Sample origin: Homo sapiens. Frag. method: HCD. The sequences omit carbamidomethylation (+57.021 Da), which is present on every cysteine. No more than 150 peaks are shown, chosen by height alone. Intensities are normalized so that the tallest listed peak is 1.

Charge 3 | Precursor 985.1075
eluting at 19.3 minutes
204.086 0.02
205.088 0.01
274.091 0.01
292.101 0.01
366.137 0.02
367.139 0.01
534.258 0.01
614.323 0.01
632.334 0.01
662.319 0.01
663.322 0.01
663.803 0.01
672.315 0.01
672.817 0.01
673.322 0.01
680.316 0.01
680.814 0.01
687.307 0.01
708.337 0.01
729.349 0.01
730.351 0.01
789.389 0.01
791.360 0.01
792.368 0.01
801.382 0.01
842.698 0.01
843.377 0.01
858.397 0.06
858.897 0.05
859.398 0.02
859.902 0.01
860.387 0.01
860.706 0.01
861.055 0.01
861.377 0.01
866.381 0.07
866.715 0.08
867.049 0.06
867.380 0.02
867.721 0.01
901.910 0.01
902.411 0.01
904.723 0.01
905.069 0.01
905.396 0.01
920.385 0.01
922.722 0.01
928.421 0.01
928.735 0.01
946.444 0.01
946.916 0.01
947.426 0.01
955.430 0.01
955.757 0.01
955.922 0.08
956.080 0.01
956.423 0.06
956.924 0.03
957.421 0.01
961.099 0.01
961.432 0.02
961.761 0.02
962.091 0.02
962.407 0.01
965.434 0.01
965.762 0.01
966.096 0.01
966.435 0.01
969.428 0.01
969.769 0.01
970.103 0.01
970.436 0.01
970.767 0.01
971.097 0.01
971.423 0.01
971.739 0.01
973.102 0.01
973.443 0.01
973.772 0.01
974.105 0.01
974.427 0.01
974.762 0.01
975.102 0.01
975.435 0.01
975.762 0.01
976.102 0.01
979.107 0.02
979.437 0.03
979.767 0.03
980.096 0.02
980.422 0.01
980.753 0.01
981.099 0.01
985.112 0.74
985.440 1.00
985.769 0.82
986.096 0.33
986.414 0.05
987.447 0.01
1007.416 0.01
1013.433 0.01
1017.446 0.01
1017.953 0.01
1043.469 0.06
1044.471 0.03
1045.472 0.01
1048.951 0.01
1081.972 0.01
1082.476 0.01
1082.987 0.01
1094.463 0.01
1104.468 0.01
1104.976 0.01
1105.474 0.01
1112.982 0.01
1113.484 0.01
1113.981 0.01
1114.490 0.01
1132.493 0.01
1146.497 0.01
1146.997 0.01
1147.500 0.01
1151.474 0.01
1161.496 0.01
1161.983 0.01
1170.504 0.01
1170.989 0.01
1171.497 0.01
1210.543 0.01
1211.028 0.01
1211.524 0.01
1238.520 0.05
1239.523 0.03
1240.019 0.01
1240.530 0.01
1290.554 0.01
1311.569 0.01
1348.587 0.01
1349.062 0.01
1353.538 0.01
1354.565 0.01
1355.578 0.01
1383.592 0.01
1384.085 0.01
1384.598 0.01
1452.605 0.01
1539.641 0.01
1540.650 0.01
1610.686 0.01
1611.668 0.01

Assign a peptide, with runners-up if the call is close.
- AVADTRDQADGSRASVDSGSSEEQGGSSRA, probability 99%

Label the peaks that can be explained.
534.258: y6 | 614.323: b6 | 662.319: y7 | 663.322: y7 13C | 663.803: b13-NH3++ | 672.315: b13++ | 672.817: b13++ 13C | 729.349: b7 | 730.351: b7 13C | 791.360: y8 | 792.368: y8 13C | 858.397: b17++ | 858.897: b17++ 13C | 859.398: b17++ 13C2 | 859.902: b17++ 13C3 | 901.910: b18++ | 902.411: b18++ 13C | 904.723: y27+++ | 946.916: y20-H2O++ | 955.922: y20++ | 956.423: y20++ 13C | 956.924: y20++ 13C2 | 957.421: y20++ 13C3 | 965.434: b20-NH3++ | 979.107: precursor-H2O+++ | 979.437: precursor-H2O+++ 13C | 979.767: precursor-H2O+++ 13C2 | 980.096: precursor-H2O+++ 13C3 | 1013.433: y21++ | 1017.446: b21++ | 1017.953: b21++ 13C | 1043.469: b10 | 1044.471: b10 13C | 1045.472: b10 13C2 | 1048.951: y22++ | 1081.972: b22++ | 1082.476: b22++ 13C | 1082.987: b22++ 13C2 | 1094.463: y11 | 1104.468: y23-NH3++ | 1104.976: y23-NH3++ 13C | 1105.474: y23-NH3++ 13C2 | 1112.982: y23++ | 1113.484: y23++ 13C | 1113.981: y23++ 13C2 | 1114.490: y23++ 13C3 | 1146.497: b23++ | 1146.997: b23++ 13C | 1147.500: b23++ 13C2 | 1151.474: y12 | 1161.496: y24-H2O++ | 1161.983: y24-NH3++ | 1170.504: y24++ | 1238.520: y13 | 1239.523: y13 13C | 1240.530: y13 13C2 | 1290.554: y26-NH3++ | 1353.538: y14 | 1354.565: b28++ | 1383.592: y28-NH3++ | 1384.085: y28-NH3++ 13C | 1384.598: y28-NH3++ 13C2 | 1452.605: y15 | 1539.641: y16 | 1540.650: y16 13C | 1610.686: y17